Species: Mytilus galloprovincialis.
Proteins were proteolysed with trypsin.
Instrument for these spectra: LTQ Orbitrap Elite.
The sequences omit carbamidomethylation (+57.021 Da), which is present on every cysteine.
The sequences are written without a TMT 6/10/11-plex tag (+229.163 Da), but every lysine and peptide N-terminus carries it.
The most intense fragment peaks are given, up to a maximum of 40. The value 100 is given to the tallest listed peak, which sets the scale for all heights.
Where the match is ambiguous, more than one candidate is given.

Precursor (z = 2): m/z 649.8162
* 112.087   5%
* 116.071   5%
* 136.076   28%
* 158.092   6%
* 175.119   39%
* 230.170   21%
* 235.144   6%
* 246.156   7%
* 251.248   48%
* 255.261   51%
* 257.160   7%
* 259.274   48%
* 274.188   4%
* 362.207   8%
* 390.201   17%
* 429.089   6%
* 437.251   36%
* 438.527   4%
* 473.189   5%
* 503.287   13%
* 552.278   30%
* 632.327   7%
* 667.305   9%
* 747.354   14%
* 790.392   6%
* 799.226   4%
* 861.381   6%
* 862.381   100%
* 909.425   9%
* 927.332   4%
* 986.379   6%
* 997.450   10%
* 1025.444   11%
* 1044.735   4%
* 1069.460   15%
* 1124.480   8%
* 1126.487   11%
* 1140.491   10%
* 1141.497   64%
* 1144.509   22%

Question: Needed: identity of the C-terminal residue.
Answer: Arginine (R).

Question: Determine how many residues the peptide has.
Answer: It contains 8 residues.

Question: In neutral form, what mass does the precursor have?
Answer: Using (m/z − 1.00728) × 2, the mass is 1297.618 Da.

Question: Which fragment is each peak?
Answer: 175.119 (y1) | 274.188 (y2) | 437.251 (y3) | 552.278 (y4) | 667.305 (y5) | 909.425 (y7) | 390.201 (b1) | 503.287 (b2) | 632.327 (b3) | 747.354 (b4) | 862.381 (b5) | 1025.444 (b6) | 158.092 (y1-NH3) | 257.160 (y2-NH3) | 362.207 (a1) | 997.450 (a6) | 473.189 (internal LEDD) | 112.087 (Imm-R-NH3) | 136.076 (Imm-Y) | 230.170 (intact tag)

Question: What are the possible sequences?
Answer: CLEDDYVR
Assignment confidence: firm

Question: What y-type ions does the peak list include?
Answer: y1, y2, y3, y4, y5 and y7.

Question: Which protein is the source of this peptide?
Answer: KY-like immunoglobulin-like domain-containing protein (MGAL_10B000226, A0A8B6E6F7), residues 135 to 142 (shared; other genes: 1).

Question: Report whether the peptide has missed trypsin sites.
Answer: None.